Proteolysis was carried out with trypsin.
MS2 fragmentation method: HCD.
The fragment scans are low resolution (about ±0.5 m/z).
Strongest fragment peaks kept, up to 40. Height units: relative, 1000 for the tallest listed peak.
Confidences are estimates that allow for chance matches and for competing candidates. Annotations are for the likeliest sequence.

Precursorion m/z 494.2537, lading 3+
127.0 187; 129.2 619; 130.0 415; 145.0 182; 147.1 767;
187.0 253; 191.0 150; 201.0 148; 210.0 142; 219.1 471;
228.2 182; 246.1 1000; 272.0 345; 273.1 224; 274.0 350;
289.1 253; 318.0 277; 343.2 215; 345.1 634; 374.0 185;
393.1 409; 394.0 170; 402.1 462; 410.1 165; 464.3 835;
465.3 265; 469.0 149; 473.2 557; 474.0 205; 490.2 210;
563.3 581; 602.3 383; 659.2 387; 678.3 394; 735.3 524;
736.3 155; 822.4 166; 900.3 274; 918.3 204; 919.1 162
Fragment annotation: y1 = 147.1 | y2 = 246.1 | y3 = 393.1 | y4 = 464.3 | y5 = 563.3 | y6 = 678.3 | y7 = 735.3 | y8 = 822.4 | b2 = 289.1 | b2^2 = 145.0 | b4 = 473.2 | b5 = 602.3 | b6 = 659.2 | b9 = 918.3 | b2-NH3 = 272.0 | b9-H2O = 900.3 | b3 or b8^2 = 402.1 | y4 13C = 465.3 | b4 13C = 474.0 | y7 13C = 736.3
Likeliest peptide: KC(+57.02)LAEGSGDVAFVK (prob. 99%)
Modified residues: carbamidomethylation on C2
Formula: C64H105N17O21S
Precursor mass error: +0.1 ppm
Intensity explained: 61%
Backbone bonds with an ion: 11 of 13
Specificity: one end was not made by the enzyme
Residues whose order the peaks leave open: K1-C2, L3-A4